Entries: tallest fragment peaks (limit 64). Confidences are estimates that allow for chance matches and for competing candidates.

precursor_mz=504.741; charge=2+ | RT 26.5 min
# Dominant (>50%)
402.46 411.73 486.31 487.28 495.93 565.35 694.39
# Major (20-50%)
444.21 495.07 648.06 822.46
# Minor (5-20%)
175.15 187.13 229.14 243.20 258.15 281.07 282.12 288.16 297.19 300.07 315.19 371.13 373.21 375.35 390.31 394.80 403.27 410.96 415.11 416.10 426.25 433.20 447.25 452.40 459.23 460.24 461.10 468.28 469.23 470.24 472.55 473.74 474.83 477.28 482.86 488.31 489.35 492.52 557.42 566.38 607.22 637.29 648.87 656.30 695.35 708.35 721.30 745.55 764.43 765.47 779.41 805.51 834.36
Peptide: DAQEYNIR
Match probability: 0.99
Mods: none | Monoisotopic mass: 1007.4672 Da | Intensity explained: 51% | Bond coverage: 7 of 7 | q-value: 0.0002 | Protein: Thermosome subunit 2 (cct2, O30560) | Protein positions: 25-32
Peak labels:
| m/z | ion |
|---|---|
| 175.15 | y1 |
| 187.13 | b2 |
| 288.16 | y2 |
| 297.19 | b3-H2O |
| 315.19 | b3 |
| 402.46 | y3 |
| 403.27 | y3 isotope |
| 411.73 | y6++ |
| 426.25 | b4-H2O |
| 444.21 | b4 |
| 447.25 | y7++ |
| 495.93 | p-H2O++ |
| 565.35 | y4 |
| 566.38 | y4 isotope |
| 607.22 | b5 |
| 694.39 | y5 |
| 695.35 | y5 isotope |
| 721.30 | b6 |
| 822.46 | y6 |
| 834.36 | b7 |

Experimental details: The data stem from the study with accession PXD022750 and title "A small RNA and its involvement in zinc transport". Taxonomy: Haloferax volcanii. Experimental condition: strain: H66; genotype: wild type; material: cells; extract: cytosolic fraction; medium: Hv-Ca medium with uracil; time: exponential phase (OD650 0.6-0.74). Proteins were proteolysed with trypsin. For these measurements the instrument was LTQ Orbitrap Velos and fragmentation was done by CID. Fragment m/z values are accurate only to about 0.5.